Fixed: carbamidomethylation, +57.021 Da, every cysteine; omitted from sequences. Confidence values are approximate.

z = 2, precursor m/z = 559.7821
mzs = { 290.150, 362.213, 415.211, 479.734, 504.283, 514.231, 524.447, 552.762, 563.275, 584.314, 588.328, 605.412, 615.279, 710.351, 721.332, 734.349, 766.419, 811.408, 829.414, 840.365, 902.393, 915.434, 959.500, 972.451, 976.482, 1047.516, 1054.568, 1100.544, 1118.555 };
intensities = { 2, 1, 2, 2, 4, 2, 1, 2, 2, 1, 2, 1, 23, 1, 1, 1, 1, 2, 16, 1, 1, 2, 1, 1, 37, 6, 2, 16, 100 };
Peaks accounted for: parent+ = 1118.555, y7+ = 976.482, y5+ = 615.279, y6+ = 829.414, y8+ = 1047.516, b4+ = 504.283, b3+ = 290.150, y4+ = 514.231, y7-H2O++ = 479.734, y6++ = 415.211, b7+ = 915.434, y6-H2O+ = 811.408, b6-H2O+ = 734.349, b8+ = 972.451
Best hit: AAFK[+86.0368]TM[+15.9949]YGK (fairly confident, 90%)
Molecular formula: C51H79N11O15S | Calculated monoisotopic mass: 1117.5478 Da | Mass error: +1.7 ppm | Bond coverage: 7 of 8 | From protein: Annexin A7 (Anxa7, Q07076) | Protein's organism: Mus musculus | Precursor neutral mass: 1117.550 Da | Order not shown by the fragments: M6-Y7

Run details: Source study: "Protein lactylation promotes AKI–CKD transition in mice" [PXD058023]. Organism(s): Mus musculus. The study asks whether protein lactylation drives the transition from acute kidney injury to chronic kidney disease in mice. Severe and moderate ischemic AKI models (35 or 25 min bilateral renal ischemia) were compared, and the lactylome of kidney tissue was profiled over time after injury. Kidney tissue ground in liquid nitrogen and lysed in 8 M urea with deacetylase inhibitors (NAM, TSA). Proteins reduced with DTT, alkylated with iodoacetamide and digested with trypsin. Lactyl-lysine peptides enriched, analysed by LC-MS/MS on a timsTOF Pro. Proteins were proteolysed with trypsin. Recorded on timsTOF Pro. Charge deconvolution was applied to those fragments whose charge was readable.